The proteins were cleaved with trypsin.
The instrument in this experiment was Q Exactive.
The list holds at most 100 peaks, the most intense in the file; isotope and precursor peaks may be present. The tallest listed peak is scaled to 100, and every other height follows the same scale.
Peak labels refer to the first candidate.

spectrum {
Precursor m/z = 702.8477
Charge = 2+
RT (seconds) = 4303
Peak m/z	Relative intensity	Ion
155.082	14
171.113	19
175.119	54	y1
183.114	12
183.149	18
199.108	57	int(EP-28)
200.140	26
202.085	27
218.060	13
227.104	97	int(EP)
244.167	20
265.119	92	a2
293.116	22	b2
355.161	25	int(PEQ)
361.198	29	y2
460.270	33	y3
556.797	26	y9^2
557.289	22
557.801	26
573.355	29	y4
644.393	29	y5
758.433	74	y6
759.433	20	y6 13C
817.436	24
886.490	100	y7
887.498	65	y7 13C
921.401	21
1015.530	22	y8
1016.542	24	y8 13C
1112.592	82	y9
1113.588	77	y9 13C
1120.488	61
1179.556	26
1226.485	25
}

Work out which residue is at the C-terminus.
Arginine, i.e. R.

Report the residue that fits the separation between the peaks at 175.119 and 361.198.
The gap is 186.079, which matches tryptophan (W), residue mass 186.079.

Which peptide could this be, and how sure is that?
YEPEQNAIVWR
Confidence: 99%
Next best: -

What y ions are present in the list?
y1, y2, y3, y4, y5, y6, y7, y8 and y9.

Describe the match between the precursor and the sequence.
The mass error is -1.8 ppm, as the calculated m/z is 702.8490.

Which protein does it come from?
Clathrin adaptor complex subunit (APM2, B8BXI4, Thalassiosira pseudonana), residues 338 to 348.